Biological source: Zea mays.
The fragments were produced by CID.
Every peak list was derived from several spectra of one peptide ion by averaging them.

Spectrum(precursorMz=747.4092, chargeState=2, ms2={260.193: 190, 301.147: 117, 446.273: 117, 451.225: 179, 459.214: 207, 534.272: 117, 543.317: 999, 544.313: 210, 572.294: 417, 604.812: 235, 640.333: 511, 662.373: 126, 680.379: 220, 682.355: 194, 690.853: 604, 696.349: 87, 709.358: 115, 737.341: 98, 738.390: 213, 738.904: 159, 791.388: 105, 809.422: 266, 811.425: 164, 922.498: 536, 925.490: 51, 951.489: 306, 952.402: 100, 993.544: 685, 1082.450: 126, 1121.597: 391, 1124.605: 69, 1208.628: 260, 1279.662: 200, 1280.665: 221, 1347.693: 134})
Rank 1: ITASQALEHPWLK (prob. 99%)
Bond coverage: 12 of 12
Ion assignments: y2 260.193, y3 446.273, y4 543.317, y5 680.379, y6 809.422, y7 922.498, y8 993.544, y9 1121.597, y10 1208.628, y10++ 604.812, y11 1279.662, y11++ 640.333, y12++ 690.853, b6 572.294, b9 951.489, b12 1347.693, y12-NH3++ 682.355, parent-H2O++ 738.390, parent-NH3++ 738.904, internal-ALEH 451.225, internal-HPWL 534.272, y4 13C 544.313, y11 13C 1280.665